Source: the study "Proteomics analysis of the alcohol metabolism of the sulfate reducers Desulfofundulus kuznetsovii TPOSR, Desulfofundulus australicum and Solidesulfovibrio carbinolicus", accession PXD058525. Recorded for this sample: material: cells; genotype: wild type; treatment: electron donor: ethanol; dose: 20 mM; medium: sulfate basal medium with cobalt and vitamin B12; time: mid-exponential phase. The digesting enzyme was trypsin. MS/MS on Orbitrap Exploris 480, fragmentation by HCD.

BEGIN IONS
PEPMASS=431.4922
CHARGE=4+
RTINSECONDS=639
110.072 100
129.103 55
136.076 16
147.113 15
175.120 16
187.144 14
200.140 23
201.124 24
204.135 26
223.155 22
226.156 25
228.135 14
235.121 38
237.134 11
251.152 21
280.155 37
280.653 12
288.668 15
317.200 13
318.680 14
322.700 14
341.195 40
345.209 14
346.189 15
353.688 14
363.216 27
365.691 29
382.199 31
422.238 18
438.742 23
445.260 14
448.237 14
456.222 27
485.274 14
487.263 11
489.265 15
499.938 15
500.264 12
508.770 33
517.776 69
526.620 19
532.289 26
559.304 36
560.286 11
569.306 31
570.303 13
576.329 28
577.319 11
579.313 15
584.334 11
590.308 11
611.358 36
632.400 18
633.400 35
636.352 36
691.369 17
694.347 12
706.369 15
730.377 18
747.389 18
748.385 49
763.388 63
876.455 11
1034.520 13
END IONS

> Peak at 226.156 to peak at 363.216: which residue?
Gap: 137.060 | Match: histidine (H) | Residue mass: 137.059

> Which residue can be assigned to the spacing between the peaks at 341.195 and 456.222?
Measured gap 115.027 versus residue mass 115.027: a match to aspartate (D).

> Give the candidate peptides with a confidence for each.
KPHVNIGTIGHIDHGK (confidence 99%)

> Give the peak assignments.
110.072 imm. H; 129.103 y1-H2O; 147.113 y1; 200.140 int NI-CO; 204.135 y2; 223.155 int HI-CO; 226.156 b2; 228.135 int NI; 235.121 int PH; 237.134 int HV; 251.152 int HI; 280.155 b5-NH3++; 288.668 b5++; 341.195 y3; 345.209 b6++; 346.189 b3-NH3; 353.688 y6++; 363.216 b3; 382.199 y7++; 438.742 y8++; 445.260 b4-NH3; 456.222 y4; 489.265 y9++; 499.938 y14+++; 508.770 y10-H2O++; 517.776 y10++; 532.289 y15+++; 559.304 b5-NH3; 569.306 y5; 576.329 b5; 706.369 y6; 763.388 y7